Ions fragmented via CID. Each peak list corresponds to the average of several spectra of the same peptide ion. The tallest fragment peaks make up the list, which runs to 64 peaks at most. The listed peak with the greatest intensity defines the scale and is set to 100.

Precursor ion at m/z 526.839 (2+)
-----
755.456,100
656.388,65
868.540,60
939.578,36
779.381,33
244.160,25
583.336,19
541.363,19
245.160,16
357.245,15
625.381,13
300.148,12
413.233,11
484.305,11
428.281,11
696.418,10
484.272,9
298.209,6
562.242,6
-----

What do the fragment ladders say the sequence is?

Given a precursor m/z of 526.839 and a charge of 2+, the neutral mass equals 1051.663 Da.

y ladder (C-terminus first), start = water + proton (19.018):
y2 244.160: +225.142 = possibly K + P (order not shown)
y3 357.245: +113.085 = L/I
y4 428.281: +71.036 = A
y5 541.363: +113.082 = L/I
y6 656.388: +115.025 = D
y7 755.456: +99.068 = V
y8 868.540: +113.084 = L/I
y9 939.578: +71.038 = A
Going from the last y ion to the whole peptide (MH+): 113.09 = L/I

b ladder as read from the N-terminus, with a proton (1.007) as the base:
b? 298.209: +297.202 = an unassigned stretch
b? 625.381: +327.172 = an unassigned stretch
b? 696.418: +71.037 = A
From the last b ion up to MH+ less water: 338.24 = an unassigned stretch

So far the sequence reads LALVDLAL{225.142}, with masses in place of the unread parts. Any L could be I.

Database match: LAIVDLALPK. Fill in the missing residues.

Gap 225.142 -> PK (225.148)
Its calculated mass is 1051.664 Da, and the precursor gives 1051.663.

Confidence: very high, 99%
Peak identities: 755.456 y7, 656.388 y6, 868.540 y8, 939.578 y9, 244.160 y2, 541.363 y5, 357.245 y3, 625.381 b6, 300.148 int(DLA), 413.233 int(DLAL), 428.281 y4, 696.418 b7, 298.209 b3